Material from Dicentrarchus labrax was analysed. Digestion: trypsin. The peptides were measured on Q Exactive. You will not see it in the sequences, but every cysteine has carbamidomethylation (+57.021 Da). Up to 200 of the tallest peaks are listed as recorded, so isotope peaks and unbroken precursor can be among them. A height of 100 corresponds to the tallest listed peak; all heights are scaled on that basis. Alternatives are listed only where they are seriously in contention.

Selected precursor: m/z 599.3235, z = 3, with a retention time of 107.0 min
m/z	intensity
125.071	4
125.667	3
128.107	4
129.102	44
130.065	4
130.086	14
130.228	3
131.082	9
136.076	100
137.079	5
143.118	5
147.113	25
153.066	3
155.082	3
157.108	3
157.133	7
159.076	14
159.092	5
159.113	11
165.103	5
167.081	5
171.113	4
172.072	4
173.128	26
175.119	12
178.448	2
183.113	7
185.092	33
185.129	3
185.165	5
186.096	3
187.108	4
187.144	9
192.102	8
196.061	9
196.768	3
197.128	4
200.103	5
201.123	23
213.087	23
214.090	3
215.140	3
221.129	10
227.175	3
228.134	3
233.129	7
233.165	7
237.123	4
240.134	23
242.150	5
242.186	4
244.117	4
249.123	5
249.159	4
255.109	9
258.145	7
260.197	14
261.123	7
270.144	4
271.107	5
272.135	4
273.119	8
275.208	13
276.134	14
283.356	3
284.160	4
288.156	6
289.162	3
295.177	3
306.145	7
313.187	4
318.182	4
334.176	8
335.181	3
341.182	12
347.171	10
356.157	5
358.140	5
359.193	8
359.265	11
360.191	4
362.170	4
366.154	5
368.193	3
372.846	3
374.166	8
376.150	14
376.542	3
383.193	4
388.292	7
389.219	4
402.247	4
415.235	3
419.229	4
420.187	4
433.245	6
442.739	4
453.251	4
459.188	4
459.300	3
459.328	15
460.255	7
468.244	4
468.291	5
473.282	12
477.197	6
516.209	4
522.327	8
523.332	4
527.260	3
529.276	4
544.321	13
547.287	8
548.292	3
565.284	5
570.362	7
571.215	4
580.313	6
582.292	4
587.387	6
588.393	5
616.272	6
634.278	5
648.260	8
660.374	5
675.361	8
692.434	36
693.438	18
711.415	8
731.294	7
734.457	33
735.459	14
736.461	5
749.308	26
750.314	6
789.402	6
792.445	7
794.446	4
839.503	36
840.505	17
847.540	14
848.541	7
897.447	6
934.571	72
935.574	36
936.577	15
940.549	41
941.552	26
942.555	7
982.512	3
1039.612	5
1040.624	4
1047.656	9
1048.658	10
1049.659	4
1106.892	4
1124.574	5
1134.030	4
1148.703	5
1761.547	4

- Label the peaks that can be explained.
  136.076 (Imm-Y), 934.571 (y8+), 129.102 (y1-H2O+), 935.574 (y8+ 13C), 185.092 (a2+), 734.457 (y6+), 749.308 (b7+), 147.113 (y1+), 213.087 (b2+), 459.328 (y4+), 936.577 (y8+ 13C2), 735.459 (y6+ 13C), 130.086 (y1-NH3+), 847.540 (y7+), 376.150 (b3+), 275.208 (y2+), 347.171 (internal FQA), 1048.658 (y9+ 13C), 1047.656 (y9+), 255.109 (internal TGN-H2O), 273.119 (internal TGN), 374.166 (internal TGNT), 648.260 (b6+), 848.541 (y7+ 13C), 792.445 (y14++), 731.294 (b7-H2O+), 460.255 (internal LFQA), 388.292 (y3+), 570.362 (y5-NH3+), 750.314 (b7+ 13C), 587.387 (y5+), 477.197 (b4+), 137.079 (Imm-Y 13C), 358.140 (b3-H2O+), 634.278 (internal PYTGNT), 1148.703 (y10+), 588.393 (y5+ 13C), 736.461 (y6+ 13C2), 1049.659 (y9+ 13C2), 362.170 (internal PYT), 313.187 (internal QAL), 516.209 (b5-H2O+), 389.219 (internal LFQ), 459.188 (b4-H2O+), 214.090 (b2+ 13C), 186.096 (a2+ 13C)

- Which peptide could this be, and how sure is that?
  DPYTGNTISLFQALKK (prob. 99%)

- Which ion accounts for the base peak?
  The peak at m/z 136.076 is the ion Imm-Y, which here means the immonium ion of tyrosine.

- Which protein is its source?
  Epiplakin (A0A8P4G257), residues 2597 to 2612; number of other genes with the same peptide: 1.

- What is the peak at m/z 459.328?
  Peak at m/z 459.328, assigned y4+: the last 4 residues (ALKK), charge 1+.

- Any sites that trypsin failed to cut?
  After K15; 1 in total.